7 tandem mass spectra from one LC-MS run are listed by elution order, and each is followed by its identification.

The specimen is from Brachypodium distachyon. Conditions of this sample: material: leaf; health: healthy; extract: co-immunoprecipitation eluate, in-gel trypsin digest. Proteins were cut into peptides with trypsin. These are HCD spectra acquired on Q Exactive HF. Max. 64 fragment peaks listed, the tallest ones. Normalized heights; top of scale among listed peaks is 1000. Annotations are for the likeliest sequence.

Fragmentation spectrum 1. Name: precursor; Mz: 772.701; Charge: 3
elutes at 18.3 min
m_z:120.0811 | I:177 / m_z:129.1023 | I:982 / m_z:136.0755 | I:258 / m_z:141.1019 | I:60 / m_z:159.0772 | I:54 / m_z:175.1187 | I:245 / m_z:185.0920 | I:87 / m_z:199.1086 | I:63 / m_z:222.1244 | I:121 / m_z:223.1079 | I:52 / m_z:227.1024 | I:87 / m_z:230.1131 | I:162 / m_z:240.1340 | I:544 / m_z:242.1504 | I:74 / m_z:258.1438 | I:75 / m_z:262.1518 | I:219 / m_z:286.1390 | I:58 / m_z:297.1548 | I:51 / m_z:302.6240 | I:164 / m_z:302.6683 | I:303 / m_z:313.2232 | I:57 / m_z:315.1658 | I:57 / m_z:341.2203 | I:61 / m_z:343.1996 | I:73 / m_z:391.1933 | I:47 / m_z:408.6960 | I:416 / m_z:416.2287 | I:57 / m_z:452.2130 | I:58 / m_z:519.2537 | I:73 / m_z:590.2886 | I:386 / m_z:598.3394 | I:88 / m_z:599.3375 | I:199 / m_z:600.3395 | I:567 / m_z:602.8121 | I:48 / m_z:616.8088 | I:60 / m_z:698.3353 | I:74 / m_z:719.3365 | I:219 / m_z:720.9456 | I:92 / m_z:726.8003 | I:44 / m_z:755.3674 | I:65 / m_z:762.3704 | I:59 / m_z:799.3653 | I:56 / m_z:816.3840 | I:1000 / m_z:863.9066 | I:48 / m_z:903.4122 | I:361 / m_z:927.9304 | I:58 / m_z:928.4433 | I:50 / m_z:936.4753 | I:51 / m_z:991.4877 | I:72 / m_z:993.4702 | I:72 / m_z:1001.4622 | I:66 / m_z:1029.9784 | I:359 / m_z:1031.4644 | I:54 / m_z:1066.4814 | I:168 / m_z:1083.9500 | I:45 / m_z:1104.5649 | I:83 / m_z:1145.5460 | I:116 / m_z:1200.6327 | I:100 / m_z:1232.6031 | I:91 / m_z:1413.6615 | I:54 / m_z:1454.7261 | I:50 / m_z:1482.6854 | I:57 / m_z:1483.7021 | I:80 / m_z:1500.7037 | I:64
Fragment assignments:
175.1187  y1 +R
262.1518  y2 +S
391.1933  y3 +E
519.2537  y4 +Q
719.3365  y6 +EA
816.3840  y7 +P
408.6960  y7(2+)
903.4122  y8 +S
452.2130  y8(2+)
1066.4814  y9 +Y
927.9304  y15(2+)
1001.4622  y16(2+) +F
1029.9784  y17(2+) +G
258.1438  b2 +EK
315.1658  b3 +G
590.2886  b5 +FQ
1413.6615  b11
1500.7037  b12 +S
863.9066  b14(2+) +PE
799.3653  y7-17
240.1340  b2-18
297.1548  b3-18
223.1079  b4-17(2+)
1104.5649  b9-17
1232.6031  b10-18
616.8088  b10-18(2+)
698.3353  b11-18(2+)
1482.6854  b12-18
1483.7021  b12-17
185.0920  internal SP
199.1086  internal PE-28
227.1024  internal PE
242.1504  internal QI
120.0811  immonium F
136.0755  immonium Y
Plausible peptides:
1) EKGFQIRDFEYSPEAQESR	secure
Elemental formula: C101H150N28O35 | Protein match: V-type proton ATPase subunit C (VatpC, C6ZDC2) | Residues: 249-267

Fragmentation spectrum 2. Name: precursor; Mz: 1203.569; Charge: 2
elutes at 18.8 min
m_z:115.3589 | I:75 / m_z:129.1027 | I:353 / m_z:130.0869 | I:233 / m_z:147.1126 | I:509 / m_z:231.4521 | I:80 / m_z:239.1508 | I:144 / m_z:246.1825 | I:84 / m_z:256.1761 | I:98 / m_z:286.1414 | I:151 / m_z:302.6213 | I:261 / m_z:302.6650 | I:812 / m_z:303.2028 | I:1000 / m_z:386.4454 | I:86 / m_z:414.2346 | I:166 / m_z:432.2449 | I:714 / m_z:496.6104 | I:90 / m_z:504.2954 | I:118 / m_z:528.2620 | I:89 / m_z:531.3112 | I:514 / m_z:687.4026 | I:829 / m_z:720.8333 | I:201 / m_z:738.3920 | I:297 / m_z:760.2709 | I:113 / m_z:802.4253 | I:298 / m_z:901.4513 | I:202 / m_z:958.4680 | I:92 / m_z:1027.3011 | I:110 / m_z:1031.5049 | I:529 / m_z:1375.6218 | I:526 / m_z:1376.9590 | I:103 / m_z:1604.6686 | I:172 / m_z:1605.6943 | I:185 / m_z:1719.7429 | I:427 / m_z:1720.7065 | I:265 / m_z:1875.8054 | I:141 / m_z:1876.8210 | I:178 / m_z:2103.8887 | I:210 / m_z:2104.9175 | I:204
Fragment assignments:
147.1126  y1 +K
246.1825  y2 +V
303.2028  y3 +G
432.2449  y4 +E
531.3112  y5 +V
687.4026  y7 +GV
802.4253  y8 +D
1031.5049  y11 +GGD
256.1761  b2 +VR
504.2954  b4 +FT
738.3920  b6 +AY
901.4513  b7 +Y
958.4680  b8 +G
1375.6218  b13
1604.6686  b16 +GGD
1719.7429  b17 +D
1875.8054  b19 +GV
2103.8887  b21 +VE
129.1027  y1-18
130.0869  y1-17
414.2346  y4-18
239.1508  b2-17
286.1414  internal VEG
1876.8210  b19+i
Plausible peptides:
1) VRFTAYYGGTGSDGGDDGVVEGVK	secure
Elemental formula: C104H156N28O38 | Protein match: Uncharacterized protein (LOC100827723, I1IQE0) | Residues: 99-122

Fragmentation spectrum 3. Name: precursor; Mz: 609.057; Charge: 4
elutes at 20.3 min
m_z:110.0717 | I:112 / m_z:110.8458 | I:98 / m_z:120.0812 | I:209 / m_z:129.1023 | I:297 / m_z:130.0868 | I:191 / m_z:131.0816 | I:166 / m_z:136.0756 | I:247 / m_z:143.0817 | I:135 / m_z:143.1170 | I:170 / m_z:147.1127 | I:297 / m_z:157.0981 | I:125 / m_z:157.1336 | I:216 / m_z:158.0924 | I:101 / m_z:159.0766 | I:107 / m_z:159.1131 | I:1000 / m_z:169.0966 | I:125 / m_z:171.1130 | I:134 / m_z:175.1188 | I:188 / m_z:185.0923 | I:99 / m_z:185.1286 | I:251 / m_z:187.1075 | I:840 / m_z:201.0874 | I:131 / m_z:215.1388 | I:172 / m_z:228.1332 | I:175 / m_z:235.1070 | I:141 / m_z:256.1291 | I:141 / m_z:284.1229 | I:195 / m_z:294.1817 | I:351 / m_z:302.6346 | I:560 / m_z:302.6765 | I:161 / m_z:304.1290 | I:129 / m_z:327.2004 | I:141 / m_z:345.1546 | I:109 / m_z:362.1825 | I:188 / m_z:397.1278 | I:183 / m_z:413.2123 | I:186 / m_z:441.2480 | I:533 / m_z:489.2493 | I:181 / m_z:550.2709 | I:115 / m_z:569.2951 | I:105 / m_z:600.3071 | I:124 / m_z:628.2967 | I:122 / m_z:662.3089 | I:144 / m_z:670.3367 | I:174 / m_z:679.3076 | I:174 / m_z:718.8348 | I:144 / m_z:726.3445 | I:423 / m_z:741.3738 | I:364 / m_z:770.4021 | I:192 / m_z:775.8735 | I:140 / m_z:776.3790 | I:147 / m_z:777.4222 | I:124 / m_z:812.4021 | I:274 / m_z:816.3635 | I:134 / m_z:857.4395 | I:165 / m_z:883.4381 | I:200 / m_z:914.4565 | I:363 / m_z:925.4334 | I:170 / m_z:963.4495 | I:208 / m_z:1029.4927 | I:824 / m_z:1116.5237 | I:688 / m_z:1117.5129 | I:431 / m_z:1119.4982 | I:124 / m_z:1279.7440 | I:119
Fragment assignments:
147.1127  y1 +K
413.2123  y3 +HE
550.2709  y4 +H
679.3076  y5 +E
816.3635  y6 +H
963.4495  y7 +F
662.3089  y11(2+)
726.3445  y13(2+) +GA
775.8735  y14(2+) +V
185.1286  b2 +IA
670.3367  b7
741.3738  b8 +A
812.4021  b9 +A
883.4381  b10 +A
129.1023  y1-18
130.0868  y1-17
1116.5237  y22-17(2+)
157.1336  a2
228.1332  internal VGA
110.0717  immonium H
120.0812  immonium F
776.3790  y14(2+)+i
Plausible peptides:
1) IAEEVGAAAAVGAGGFVFHEHHEK	secure
Elemental formula: C109H161N31O33 | Protein match: Abscisic stress ripening (LOC100844019, I1IN83) | Residues: 95-118

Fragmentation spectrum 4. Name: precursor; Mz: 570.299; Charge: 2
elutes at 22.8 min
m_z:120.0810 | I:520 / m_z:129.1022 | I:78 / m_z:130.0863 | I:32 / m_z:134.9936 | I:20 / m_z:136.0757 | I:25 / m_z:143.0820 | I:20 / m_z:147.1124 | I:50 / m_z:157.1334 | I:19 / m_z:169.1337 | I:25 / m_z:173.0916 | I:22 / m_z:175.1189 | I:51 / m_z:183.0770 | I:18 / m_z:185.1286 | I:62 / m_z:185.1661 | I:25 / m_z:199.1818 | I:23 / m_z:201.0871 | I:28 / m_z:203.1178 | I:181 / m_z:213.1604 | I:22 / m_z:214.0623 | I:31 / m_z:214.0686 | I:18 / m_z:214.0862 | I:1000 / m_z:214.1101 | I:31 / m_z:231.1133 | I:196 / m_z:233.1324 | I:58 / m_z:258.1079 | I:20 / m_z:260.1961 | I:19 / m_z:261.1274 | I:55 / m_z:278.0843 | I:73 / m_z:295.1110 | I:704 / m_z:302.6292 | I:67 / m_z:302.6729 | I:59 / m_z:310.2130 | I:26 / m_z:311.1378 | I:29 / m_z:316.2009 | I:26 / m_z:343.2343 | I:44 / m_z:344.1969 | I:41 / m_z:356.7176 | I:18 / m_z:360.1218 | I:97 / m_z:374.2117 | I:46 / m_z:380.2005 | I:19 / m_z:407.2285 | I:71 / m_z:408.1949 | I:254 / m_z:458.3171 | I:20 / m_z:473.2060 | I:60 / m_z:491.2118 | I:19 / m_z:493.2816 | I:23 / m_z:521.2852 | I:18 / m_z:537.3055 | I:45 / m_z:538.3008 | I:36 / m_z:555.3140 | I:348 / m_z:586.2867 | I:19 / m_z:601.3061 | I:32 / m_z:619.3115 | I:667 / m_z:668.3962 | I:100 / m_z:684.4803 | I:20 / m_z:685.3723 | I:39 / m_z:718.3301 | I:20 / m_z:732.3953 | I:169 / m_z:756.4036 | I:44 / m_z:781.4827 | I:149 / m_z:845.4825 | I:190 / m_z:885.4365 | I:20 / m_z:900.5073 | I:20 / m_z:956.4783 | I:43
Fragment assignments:
147.1124  y1 +K
260.1961  y2 +L
407.2285  y3 +M[Oxidation]
619.3115  y5 +PD
732.3953  y6 +I
845.4825  y7 +I
295.1110  b2 +FM[Oxidation]
408.1949  b3 +I
521.2852  b4 +I
129.1022  y1-18
130.0863  y1-17
343.2343  y3-64
555.3140  y5-64
601.3061  y5-18
668.3962  y6-64
781.4827  y7-64
231.1133  b2-64
344.1969  b3-64
380.2005  a3
493.2816  a4
233.1324  internal M[Oxidation]I-28
261.1274  internal M[Oxidation]I
360.1218  internal PDM[Oxidation]
374.2117  internal M[Oxidation]II
473.2060  internal IPDM[Oxidation]
120.0810  immonium F
Plausible peptides:
1) FM[Oxidation]IIPDM[Oxidation]LK	secure
Elemental formula: C52H86N10O14S2

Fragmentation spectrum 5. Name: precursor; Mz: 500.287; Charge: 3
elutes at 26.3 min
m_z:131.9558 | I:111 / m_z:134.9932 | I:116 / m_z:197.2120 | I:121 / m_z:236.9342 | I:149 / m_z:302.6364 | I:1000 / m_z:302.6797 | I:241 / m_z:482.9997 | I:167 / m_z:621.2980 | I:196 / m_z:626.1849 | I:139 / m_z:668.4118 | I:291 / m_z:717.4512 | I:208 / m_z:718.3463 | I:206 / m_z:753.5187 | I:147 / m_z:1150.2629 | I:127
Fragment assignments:
621.2980  y5
718.3463  y6 +P
668.4118  b6
302.6364  y5-17(2+)
Plausible peptides:
1) IRLDLGLPSDFPR	probable
Elemental formula: C68H111N19O19 | Protein match: PORR domain-containing protein (LOC100845361, I1GQ08) | Residues: 144-156

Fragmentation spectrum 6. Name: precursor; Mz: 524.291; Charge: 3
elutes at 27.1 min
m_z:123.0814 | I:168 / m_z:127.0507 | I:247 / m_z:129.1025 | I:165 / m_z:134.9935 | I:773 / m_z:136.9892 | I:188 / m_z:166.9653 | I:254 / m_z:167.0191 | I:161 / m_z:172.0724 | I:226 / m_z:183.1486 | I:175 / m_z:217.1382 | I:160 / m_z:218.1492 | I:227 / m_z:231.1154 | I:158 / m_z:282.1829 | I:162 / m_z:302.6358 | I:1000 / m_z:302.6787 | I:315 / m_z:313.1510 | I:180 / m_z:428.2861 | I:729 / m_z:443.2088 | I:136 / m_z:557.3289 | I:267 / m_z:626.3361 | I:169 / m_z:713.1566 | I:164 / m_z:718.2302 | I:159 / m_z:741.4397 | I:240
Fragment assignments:
218.1492  y2 +AK
428.2861  y4 +PI
557.3289  y5 +E
741.4397  y7 +AL
172.0724  b2 +GN
129.1025  y1-18
282.1829  internal PIA
Plausible peptides:
1) GNSVVMIEALEPIAK	probable
Elemental formula: C69H119N17O22S

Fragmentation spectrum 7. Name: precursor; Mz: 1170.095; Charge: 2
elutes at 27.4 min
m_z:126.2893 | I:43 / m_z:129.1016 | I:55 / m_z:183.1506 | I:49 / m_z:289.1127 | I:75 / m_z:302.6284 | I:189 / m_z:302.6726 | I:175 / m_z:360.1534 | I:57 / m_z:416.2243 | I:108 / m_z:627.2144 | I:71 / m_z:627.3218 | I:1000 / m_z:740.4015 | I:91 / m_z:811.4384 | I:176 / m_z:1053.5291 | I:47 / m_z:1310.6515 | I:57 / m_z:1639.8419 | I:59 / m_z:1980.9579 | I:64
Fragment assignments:
416.2243  y4
627.3218  y6 +PN
740.4015  y7 +I
811.4384  y8 +A
289.1127  b3 +SSN
360.1534  b4 +A
Plausible peptides:
1) SSNAPLMTDLDGNIVAIPNPSGR	probable
Elemental formula: C98H163N29O35S | Protein match: Pre-mRNA-splicing factor ISY1 (LOC100837197, I1IBB5) | Residues: 103-125